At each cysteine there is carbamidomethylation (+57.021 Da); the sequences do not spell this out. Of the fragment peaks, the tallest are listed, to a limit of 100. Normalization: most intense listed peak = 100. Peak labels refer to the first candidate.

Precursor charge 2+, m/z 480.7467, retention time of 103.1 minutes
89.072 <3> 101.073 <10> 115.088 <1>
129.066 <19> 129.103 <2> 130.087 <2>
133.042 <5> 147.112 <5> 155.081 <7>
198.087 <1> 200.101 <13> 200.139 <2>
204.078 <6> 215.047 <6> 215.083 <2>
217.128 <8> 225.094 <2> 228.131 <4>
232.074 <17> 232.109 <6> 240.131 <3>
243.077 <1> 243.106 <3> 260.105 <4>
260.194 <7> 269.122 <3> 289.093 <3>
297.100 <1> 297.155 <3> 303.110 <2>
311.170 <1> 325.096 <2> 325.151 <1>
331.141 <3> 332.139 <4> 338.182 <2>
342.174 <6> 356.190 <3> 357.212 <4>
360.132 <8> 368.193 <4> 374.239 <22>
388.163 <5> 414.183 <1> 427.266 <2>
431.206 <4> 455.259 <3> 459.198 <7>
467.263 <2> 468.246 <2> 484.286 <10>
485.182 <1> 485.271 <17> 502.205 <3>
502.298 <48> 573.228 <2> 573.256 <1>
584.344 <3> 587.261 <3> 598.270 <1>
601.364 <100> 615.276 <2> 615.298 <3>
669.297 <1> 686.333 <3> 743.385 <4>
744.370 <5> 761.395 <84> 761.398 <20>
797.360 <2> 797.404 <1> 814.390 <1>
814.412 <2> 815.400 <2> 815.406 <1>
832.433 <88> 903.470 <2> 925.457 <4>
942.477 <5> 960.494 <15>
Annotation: 147.11 -> y1; 260.19 -> y2; 374.24 -> y3; 502.30 -> y4; 601.36 -> y5; 761.40 -> y6; 832.43 -> y7; 903.47 -> y8; 129.07 -> b2; 200.10 -> b3; 360.13 -> b4; 459.20 -> b5; 587.26 -> b6; 814.39 -> b8; 129.10 -> y1-H2O; 130.09 -> y1-NH3; 357.21 -> y3-NH3; 484.29 -> y4-H2O; 485.27 -> y4-NH3; 584.34 -> y5-NH3; 744.37 -> y6-NH3; 815.41 -> y7-NH3; 797.36 -> b8-NH3; 101.07 -> a2; 332.14 -> a4; 431.21 -> a5; 960.49 -> p; 200.14 -> int(VQ-CO); 204.08 -> int(AC-CO); 228.13 -> int(VQ); 232.07 -> int(AC); 232.11 -> int(CV-CO); 243.11 -> int(QN); 260.11 -> int(CV); 303.11 -> int(AAC); 331.14 -> int(ACV); 342.17 -> int(VQN); 356.19 -> int(QNL); 388.16 -> int(CVQ); 455.26 -> int(VQNL); 502.21 -> int(CVQN); 133.04 -> C(cam) immonium
Proposed peptides: {"GAACVQNLK": 0.99}
PTMs: only the fixed ones
Chemical formula: C39H69N13O13S
Error: -7.3 ppm
Bonds covered: 8 of 8
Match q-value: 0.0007
Measured neutral mass: 959.479 Da

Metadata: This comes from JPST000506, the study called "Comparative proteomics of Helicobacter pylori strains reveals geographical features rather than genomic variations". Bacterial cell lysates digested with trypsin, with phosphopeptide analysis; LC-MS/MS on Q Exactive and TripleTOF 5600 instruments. Experimental condition: organism: Helicobacter pylori. Enzymatic digestion was performed using trypsin.